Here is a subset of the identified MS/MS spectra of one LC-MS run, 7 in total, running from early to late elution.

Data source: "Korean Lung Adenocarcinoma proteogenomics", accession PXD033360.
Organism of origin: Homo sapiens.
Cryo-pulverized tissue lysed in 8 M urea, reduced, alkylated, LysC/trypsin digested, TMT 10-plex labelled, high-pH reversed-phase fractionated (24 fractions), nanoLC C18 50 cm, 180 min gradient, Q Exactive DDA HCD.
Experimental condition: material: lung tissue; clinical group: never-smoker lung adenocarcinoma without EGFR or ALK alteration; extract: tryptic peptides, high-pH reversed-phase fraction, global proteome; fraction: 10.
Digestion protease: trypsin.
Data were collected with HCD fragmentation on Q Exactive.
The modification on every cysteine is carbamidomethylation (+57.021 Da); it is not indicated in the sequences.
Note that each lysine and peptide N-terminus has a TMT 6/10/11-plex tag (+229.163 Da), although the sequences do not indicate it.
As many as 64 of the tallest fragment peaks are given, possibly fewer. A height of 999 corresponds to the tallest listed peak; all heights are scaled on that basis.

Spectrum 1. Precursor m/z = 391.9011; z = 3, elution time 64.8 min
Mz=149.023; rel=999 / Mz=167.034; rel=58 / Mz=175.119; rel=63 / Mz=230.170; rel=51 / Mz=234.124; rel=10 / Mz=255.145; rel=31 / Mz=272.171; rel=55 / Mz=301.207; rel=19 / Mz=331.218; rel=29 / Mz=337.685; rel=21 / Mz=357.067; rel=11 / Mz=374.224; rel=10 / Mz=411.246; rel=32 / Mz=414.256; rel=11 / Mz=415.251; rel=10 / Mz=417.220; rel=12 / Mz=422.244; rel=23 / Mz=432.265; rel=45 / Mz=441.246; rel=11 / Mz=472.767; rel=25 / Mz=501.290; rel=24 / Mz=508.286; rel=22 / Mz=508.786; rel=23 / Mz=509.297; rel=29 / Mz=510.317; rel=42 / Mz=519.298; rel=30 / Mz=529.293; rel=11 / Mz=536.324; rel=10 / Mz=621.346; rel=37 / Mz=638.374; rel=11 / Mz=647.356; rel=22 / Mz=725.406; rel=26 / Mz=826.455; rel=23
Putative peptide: TTSQVRPR (0.99)
Fragment matches: 175.119: y1, 272.171: y2, 230.170: tag ion, 432.265: b2, 510.317: y4-17, 411.246: y3-17, 255.145: y2-17, 519.298: b3, 331.218: b1, 725.406: y6-17, 501.290: b3-18, 422.244: y7^2, 826.455: y7-17, 647.356: b4, 638.374: y5-17, 414.256: b2-18

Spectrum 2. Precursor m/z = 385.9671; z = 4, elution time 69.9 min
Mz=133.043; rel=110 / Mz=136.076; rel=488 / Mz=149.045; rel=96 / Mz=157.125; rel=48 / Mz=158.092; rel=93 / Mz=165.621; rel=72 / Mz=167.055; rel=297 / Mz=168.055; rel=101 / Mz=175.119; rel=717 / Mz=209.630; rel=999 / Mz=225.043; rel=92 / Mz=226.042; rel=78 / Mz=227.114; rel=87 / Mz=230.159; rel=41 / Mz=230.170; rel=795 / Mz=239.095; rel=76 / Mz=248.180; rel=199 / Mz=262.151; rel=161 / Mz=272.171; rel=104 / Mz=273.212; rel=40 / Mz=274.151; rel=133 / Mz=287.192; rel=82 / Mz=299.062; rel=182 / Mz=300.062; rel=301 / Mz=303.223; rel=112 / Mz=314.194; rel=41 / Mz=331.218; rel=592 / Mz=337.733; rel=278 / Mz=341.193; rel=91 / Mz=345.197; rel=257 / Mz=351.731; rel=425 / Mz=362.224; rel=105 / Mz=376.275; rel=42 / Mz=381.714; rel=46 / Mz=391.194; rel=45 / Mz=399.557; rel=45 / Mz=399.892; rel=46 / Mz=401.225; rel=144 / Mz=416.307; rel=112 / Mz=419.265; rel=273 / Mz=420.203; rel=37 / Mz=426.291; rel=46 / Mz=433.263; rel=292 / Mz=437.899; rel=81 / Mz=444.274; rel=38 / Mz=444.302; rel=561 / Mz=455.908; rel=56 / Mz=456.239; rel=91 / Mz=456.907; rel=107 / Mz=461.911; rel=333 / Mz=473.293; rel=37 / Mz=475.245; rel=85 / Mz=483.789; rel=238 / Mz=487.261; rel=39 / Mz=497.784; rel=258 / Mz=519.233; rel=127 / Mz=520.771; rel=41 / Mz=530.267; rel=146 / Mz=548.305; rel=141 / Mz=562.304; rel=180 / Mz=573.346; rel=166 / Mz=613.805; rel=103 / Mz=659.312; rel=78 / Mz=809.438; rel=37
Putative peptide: DKYEESRR (0.99)
Fragment matches: 209.630: y3^2, 230.170: tag ion, 175.119: y1, 331.218: y2, 136.076: imm Y, 351.731: b2^2, 433.263: b3^2, 497.784: b4^2, 345.197: b1, 562.304: b5^2, 530.267: y4-17, 401.225: y3-17, 274.151: y4^2, 158.092: y1-17, 659.312: y5-17, 399.892: y7^3 M+1, 381.714: prec-17^4, 399.557: y7^3, 314.194: y2-17, 420.203: y6^2

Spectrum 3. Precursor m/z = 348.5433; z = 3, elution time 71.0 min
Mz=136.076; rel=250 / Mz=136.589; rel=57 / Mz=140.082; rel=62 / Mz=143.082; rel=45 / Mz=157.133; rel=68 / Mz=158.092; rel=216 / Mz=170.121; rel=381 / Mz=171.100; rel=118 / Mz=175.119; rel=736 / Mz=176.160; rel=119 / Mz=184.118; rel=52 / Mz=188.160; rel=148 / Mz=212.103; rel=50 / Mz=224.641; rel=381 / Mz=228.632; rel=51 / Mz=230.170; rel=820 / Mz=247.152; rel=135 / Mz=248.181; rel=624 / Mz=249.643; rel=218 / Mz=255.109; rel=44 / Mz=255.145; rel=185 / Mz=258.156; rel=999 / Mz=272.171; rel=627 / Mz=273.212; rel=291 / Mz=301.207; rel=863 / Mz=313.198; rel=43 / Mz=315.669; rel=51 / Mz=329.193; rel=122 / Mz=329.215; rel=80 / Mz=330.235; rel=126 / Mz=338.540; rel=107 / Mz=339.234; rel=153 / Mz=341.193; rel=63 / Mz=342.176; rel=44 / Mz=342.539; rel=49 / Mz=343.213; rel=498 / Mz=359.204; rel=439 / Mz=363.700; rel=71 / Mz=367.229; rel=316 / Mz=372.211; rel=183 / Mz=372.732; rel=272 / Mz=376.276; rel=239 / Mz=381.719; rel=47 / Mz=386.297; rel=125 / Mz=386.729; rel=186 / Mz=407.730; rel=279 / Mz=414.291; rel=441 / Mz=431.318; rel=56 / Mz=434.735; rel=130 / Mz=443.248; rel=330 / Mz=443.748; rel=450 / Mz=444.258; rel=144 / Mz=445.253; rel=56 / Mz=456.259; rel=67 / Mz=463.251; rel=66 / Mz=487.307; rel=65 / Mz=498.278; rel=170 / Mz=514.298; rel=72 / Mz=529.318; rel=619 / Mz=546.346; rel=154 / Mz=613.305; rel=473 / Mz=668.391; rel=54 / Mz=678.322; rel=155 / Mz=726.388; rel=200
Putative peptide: ALDRSPR (0.99)
Fragment matches: 258.156: y4^2, 301.207: b1, 230.170: tag ion, 175.119: y1, 272.171: y2, 529.318: b3, 343.213: b4^2, 613.305: y5-17, 414.291: b2, 359.204: y3, 273.212: a1, 249.643: y4-17^2, 158.092: y1-17, 726.388: y6-17, 386.729: b5^2, 255.145: y2-17, 372.211: y6^2, 498.278: y4-17, 386.297: a2, 171.100: y3-18^2, 363.700: y6-17^2, 341.193: y3-18, 136.589: y2^2, 668.391: b4-17, 315.669: y5^2, 342.539: prec-18^3, 342.176: y3-17

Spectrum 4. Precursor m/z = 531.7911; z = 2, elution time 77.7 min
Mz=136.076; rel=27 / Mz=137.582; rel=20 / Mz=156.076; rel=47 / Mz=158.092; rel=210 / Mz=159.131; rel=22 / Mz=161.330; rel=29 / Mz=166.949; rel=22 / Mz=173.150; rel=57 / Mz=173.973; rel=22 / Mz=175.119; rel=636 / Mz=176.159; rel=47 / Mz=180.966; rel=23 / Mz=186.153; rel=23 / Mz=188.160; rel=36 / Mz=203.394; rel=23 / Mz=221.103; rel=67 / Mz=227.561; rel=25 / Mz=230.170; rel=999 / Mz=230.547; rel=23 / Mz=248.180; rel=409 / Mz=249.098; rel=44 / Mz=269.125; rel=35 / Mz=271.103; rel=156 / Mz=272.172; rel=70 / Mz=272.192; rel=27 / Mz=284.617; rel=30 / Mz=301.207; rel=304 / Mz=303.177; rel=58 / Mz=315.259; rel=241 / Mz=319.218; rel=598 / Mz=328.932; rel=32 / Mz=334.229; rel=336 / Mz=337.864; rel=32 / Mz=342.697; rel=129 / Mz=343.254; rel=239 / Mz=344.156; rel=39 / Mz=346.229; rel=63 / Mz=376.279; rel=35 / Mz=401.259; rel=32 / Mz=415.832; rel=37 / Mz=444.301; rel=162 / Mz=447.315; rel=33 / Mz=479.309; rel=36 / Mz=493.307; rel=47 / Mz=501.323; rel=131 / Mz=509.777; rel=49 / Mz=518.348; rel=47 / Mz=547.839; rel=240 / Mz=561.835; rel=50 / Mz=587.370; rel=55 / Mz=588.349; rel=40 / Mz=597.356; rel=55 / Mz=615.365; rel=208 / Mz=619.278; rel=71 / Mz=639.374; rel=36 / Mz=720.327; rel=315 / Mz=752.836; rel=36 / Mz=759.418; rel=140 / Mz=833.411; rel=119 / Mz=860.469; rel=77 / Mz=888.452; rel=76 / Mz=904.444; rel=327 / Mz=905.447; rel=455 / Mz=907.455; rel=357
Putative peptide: ITGNSGER (0.98)
Fragment matches: 230.170: tag ion, 175.119: y1, 720.327: y7, 315.259: a1, 343.254: b1, 158.092: y1-17, 615.365: b4, 444.301: b2, 759.418: b6, 501.323: b3, 619.278: y6, 597.356: b4-18, 587.370: a4, 344.156: y3-17

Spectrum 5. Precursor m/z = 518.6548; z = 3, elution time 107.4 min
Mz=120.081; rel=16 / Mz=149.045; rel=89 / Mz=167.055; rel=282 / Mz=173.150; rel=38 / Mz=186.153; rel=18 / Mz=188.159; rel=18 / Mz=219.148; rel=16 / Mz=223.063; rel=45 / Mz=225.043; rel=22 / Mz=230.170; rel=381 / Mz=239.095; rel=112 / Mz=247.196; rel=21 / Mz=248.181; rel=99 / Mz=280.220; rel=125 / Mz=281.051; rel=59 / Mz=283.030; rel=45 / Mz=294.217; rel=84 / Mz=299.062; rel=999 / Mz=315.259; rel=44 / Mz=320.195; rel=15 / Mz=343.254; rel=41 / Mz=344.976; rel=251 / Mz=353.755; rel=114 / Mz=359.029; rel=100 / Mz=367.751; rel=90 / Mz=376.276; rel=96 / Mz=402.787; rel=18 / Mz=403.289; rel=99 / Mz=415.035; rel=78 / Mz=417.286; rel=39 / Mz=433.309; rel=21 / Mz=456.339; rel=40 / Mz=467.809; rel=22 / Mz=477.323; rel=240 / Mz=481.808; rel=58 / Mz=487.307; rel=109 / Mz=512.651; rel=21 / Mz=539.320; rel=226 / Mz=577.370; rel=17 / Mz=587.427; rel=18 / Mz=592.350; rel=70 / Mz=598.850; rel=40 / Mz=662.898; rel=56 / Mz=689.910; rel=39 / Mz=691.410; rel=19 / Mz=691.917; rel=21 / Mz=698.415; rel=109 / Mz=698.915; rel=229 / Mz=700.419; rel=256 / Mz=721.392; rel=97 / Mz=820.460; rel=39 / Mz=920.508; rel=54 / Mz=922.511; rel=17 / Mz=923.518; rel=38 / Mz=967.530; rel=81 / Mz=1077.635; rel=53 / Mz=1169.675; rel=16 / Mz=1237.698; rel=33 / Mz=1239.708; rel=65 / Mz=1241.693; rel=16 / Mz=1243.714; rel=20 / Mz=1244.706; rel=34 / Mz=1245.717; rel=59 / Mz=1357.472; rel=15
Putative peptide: KFVEDTK (0.99)
Fragment matches: 230.170: tag ion, 477.323: y2, 539.320: b5^2, 721.392: y4, 376.276: y1, 367.751: b2^2, 294.217: b1^2, 967.530: y6, 592.350: y3, 481.808: b4^2, 1077.635: b5, 417.286: b3^2, 820.460: y5, 512.651: prec-18^3, 587.427: b1, 120.081: imm F

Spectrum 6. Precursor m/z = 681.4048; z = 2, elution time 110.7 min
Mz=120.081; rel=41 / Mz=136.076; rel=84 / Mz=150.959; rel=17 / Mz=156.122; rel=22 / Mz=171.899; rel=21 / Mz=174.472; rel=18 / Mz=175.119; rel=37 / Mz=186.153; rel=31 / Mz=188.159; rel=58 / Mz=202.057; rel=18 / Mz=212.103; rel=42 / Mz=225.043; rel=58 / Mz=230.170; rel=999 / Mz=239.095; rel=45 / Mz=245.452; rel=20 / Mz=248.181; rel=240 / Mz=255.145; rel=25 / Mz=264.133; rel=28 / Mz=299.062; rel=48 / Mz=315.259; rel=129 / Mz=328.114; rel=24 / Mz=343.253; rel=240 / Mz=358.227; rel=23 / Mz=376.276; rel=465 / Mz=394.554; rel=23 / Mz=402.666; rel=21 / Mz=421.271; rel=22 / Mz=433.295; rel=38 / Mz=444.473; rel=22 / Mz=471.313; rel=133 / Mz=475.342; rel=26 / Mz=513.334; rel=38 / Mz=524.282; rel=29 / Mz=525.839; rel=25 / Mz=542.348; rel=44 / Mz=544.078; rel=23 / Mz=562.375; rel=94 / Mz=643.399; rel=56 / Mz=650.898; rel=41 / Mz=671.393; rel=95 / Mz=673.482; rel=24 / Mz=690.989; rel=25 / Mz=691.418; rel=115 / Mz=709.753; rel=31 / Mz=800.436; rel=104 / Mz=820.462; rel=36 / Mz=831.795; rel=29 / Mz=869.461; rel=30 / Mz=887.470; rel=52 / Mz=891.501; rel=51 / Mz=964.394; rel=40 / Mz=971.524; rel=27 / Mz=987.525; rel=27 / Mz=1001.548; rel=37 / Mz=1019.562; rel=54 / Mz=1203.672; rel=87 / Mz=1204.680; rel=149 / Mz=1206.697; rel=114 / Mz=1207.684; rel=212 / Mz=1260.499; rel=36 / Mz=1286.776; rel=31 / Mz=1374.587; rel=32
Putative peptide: IQAEESVK (0.99)
Fragment matches: 230.170: tag ion, 376.276: y1, 343.253: b1, 471.313: b2, 315.259: a1, 691.418: y4, 800.436: b5, 671.393: b4, 562.375: y3, 643.399: a4, 1019.562: y7, 887.470: b6, 891.501: y6, 542.348: b3, 1001.548: y7-18, 820.462: y5, 869.461: b6-18, 475.342: y2

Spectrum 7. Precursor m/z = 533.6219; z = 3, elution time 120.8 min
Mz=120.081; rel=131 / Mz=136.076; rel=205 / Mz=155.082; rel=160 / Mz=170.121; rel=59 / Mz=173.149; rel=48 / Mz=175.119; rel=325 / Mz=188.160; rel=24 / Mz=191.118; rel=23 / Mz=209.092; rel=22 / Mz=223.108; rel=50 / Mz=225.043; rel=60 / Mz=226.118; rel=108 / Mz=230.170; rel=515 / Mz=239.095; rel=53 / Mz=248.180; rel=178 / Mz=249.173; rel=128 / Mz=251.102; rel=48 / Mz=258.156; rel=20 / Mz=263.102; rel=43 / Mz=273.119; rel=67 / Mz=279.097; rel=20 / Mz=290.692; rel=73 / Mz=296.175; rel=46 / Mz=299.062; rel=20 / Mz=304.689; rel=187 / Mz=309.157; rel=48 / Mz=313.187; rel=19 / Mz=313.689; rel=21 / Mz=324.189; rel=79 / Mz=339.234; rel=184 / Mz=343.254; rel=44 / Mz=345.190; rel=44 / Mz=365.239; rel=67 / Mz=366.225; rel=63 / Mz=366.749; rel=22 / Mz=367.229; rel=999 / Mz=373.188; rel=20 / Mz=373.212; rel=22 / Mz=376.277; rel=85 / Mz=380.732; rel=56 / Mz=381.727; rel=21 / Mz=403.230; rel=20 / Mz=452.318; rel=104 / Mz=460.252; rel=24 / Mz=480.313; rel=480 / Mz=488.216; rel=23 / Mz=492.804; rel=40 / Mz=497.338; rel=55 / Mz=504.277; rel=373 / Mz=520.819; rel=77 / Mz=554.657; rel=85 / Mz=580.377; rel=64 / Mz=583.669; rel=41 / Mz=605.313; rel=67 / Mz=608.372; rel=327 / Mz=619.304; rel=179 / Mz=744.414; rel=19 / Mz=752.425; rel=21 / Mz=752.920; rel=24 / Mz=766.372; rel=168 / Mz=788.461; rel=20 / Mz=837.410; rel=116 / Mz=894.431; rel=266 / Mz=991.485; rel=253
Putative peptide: HIQPGAFDTLDR (0.99)
Fragment matches: 367.229: b1, 230.170: tag ion, 480.313: b2, 504.277: y4, 608.372: b3, 175.119: y1, 894.431: y8, 991.485: y9, 304.689: b3^2, 339.234: a1, 619.304: y5, 766.372: y6, 155.082: internal PG, 120.081: imm F, 837.410: y7, 226.118: internal QP, 452.318: a2, 273.119: y2-17, 580.377: a3, 296.175: b3-17^2, 263.102: internal FD, 488.216: internal PGAFD, 373.212: b5-17^2, 381.727: b5^2, 403.230: y3, 373.188: internal PGAF